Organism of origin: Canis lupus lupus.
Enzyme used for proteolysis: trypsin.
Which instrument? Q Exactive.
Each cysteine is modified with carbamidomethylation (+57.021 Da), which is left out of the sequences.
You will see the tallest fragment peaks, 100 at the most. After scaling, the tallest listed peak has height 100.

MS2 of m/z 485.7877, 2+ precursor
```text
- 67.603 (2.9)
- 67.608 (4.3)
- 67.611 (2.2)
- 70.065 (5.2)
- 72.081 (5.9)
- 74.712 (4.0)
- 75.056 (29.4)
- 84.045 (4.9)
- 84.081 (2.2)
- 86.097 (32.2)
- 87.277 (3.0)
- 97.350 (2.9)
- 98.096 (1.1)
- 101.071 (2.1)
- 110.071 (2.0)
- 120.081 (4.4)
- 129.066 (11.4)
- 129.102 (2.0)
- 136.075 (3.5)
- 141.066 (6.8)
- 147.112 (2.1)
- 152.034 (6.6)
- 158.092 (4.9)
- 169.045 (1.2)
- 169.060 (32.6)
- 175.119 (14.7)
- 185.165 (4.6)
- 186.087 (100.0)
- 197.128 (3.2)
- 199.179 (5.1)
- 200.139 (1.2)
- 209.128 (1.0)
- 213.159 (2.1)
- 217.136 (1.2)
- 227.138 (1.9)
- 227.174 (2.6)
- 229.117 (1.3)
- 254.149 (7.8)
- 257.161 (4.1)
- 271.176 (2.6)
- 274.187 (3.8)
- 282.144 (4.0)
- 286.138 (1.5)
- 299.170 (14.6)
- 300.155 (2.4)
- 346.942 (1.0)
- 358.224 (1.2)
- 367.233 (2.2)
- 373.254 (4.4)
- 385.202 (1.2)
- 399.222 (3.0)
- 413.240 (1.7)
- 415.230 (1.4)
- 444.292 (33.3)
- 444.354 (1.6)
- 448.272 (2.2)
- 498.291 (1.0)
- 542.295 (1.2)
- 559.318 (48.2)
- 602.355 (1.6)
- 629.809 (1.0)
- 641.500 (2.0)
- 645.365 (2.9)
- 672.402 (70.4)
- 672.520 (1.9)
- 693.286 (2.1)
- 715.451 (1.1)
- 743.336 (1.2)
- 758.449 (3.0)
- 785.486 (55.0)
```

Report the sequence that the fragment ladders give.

Since the precursor at m/z 485.7877 has charge 2+, its neutral mass is 969.561 Da.

y series read C-terminus first; origin at water plus a proton (19.018):
y1 175.119: +156.101 = R
y2 274.187: +99.068 = V
y3 373.254: +99.067 = V
y4 444.292: +71.038 = A
y5 559.318: +115.026 = D
y6 672.402: +113.084 = L/I
y7 785.486: +113.084 = L/I
How far from the last y ion to MH+? 185.08 = tentatively A + N, or G + Q, order unknown

b series read N-terminus first; origin at a proton (1.007):
b2 186.087: +185.080 = tentatively A + N, or G + Q, order unknown
b3 299.170: +113.083 = L/I

That gives [185.080 Da]LLDAVVR; these steps do not settle the rest. L = Leu or Ile.

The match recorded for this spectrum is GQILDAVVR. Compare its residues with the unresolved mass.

185.080 Da is GQ, whose residues add up to 185.080.
The whole peptide comes to 969.561 Da, against 969.561 measured.

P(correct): 0.99
Fragment matches: 72.081 is immonium V; 84.045 is immonium Q-NH3; 86.097 is immonium L/I; 101.071 is immonium Q; 158.092 is a2; 169.060 is b2-NH3; 175.119 is y1; 186.087 is b2; 199.179 is int IL-CO; 227.174 is int IL; 229.117 is int LD; 257.161 is y2-NH3; 271.176 is a3; 274.187 is y2; 282.144 is b3-NH3; 286.138 is int DAV; 299.170 is b3; 300.155 is int LDA; 373.254 is y3; 399.222 is int LDAV; 413.240 is int ILDA; 444.292 is y4; 448.272 is y8-H2O^2; 542.295 is y5-NH3; 559.318 is y5; 672.402 is y6; 785.486 is y7